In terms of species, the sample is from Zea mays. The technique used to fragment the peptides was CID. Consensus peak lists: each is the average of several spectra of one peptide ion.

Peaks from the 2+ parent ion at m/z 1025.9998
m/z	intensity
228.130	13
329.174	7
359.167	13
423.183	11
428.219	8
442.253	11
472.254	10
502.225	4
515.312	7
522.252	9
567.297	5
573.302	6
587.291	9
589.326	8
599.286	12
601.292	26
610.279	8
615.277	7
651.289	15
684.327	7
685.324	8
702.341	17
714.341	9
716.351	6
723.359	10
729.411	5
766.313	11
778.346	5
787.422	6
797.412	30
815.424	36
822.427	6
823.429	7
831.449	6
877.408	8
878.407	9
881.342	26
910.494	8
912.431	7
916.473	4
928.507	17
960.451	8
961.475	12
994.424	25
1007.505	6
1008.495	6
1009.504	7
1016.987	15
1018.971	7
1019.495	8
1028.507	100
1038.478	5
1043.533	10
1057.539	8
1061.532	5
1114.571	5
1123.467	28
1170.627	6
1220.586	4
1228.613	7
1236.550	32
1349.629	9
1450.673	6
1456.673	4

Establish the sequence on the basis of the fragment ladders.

At charge 2+, a precursor m/z of 1025.9998 gives a neutral mass of 2049.985 Da.

y series, reading in from the C-terminus, initial value water plus a proton (19.018):
y? 423.183: +404.165 = a stretch of undetermined residues
y? 522.252: +99.069 = V
y? 651.289: +129.037 = E
y? 766.313: +115.024 = D
y? 881.342: +115.029 = D
y? 994.424: +113.082 = L/I
y? 1123.467: +129.043 = E
y? 1236.550: +113.083 = L/I
y? 1349.629: +113.079 = L/I
y? 1450.673: +101.044 = T
Intact peptide (MH+) less the final y ion: 600.32 = a stretch of undetermined residues

b-ion ladder, read starting at the N-terminus, from a single proton (1.007):
b2 228.130: +227.123 = maybe A + R, or L/I + N, or Q + V; order not shown
b3 359.167: +131.037 = M
b4 472.254: +113.087 = L/I
b5 601.292: +129.038 = E
b6 702.341: +101.049 = T
b7 815.424: +113.083 = L/I
b8 928.507: +113.083 = L/I
b9 1057.539: +129.032 = E
b10 1170.627: +113.088 = L/I

So far the sequence reads <227.123>MLETLLELDDEV<404.165>, with masses in place of the unread parts. Each L may be isoleucine.

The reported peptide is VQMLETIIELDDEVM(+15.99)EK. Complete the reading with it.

VQ accounts for the 227.123 gap (calc. 227.127).
M(+15.99)EK accounts for the 404.165 gap (calc. 404.173).
Calculated mass 2049.985 Da; observed 2049.985 Da.

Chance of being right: 0.99
Annotation: y3 = 423.183, y4 = 522.252, y5 = 651.289, y6 = 766.313, y7 = 881.342, y8 = 994.424, y9 = 1123.467, y10 = 1236.550, y11 = 1349.629, y12 = 1450.673, y15(2+) = 912.431, b2 = 228.130, b3 = 359.167, b4 = 472.254, b5 = 601.292, b6 = 702.341, b7 = 815.424, b8 = 928.507, b9 = 1057.539, b10 = 1170.627, y5-CH4SO = 587.291, b6-H2O = 684.327, b6-NH3 = 685.324, b7-H2O = 797.412, b8-H2O = 910.494, a5 = 573.302, a7 = 787.422, p-H2O(2+) = 1016.987, int. QMLE = 502.225